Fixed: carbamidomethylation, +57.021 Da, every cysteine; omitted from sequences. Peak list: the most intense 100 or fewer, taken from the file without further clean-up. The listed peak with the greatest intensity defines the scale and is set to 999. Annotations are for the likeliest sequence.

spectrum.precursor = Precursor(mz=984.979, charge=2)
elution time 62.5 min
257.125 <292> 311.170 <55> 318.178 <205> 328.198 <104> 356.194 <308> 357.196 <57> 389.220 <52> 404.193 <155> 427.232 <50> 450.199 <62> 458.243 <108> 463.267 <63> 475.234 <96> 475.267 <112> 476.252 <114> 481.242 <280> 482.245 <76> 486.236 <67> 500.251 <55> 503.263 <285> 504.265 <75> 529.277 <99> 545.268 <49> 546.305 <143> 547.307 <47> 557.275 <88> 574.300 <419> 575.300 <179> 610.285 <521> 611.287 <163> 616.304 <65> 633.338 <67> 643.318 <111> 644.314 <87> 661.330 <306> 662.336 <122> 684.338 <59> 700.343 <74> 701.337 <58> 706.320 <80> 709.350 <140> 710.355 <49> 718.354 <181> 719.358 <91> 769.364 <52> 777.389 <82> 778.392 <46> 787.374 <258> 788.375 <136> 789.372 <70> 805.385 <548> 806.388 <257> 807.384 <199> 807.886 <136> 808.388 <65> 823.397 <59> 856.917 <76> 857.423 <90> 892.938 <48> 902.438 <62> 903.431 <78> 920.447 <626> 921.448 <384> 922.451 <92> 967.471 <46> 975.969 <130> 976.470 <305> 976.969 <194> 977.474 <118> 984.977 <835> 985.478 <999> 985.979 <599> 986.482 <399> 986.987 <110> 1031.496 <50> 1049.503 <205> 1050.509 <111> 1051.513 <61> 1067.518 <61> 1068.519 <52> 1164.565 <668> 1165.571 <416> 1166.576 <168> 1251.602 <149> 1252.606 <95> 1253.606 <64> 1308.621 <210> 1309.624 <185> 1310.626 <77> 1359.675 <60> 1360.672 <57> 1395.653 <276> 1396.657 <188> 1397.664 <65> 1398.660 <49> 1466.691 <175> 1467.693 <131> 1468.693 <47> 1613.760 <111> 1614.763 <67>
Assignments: none made
Rank 1: no confident match
Observed mass: 1967.943 Da

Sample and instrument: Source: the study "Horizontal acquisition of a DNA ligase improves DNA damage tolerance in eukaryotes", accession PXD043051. The biological material was derived from Adineta vaga. Sample conditions: material: whole animal soluble protein extract. Peptides were produced with trypsin as the protease. What were the spectra measured on? timsTOF Pro.